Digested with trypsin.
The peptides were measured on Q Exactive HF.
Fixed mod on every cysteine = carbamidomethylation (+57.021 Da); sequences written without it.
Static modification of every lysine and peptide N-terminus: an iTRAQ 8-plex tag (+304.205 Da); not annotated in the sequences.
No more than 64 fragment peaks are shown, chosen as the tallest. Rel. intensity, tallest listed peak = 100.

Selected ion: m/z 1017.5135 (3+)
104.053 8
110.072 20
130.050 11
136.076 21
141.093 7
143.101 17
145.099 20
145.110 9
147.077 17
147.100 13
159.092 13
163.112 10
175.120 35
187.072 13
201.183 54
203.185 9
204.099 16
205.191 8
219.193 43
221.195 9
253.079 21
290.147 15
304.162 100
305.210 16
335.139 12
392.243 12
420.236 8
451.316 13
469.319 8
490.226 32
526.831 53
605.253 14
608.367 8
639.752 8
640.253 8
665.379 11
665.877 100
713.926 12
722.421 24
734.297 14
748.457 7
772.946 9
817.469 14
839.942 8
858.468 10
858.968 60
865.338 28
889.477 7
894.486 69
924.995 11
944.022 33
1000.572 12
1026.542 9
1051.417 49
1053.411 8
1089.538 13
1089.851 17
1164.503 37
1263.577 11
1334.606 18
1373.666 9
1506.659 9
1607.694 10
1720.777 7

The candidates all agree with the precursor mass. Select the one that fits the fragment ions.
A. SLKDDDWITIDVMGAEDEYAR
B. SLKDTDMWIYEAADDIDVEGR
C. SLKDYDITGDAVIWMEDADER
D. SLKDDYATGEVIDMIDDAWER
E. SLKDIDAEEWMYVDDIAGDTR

C

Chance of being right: 99%
Assignments: 104.053 = immonium M, 136.076 = immonium Y, 159.092 = immonium W, 175.120 = y1, 187.072 = int DA, 304.162 = y2, 392.243 = b1, 469.319 = b3 2+, 490.226 = y4, 526.831 = b4 2+, 605.253 = y5, 608.367 = b5 2+, 665.877 = b6 2+, 722.421 = b7 2+, 734.297 = y6, 772.946 = b8 2+, 858.968 = b10 2+, 865.338 = y7, 894.486 = b11 2+, 944.022 = b12 2+, 1000.572 = b13 2+, 1051.417 = y8, 1164.503 = y9, 1263.577 = y10, 1334.606 = y11, 1506.659 = y13, 1607.694 = y14, 1720.777 = y15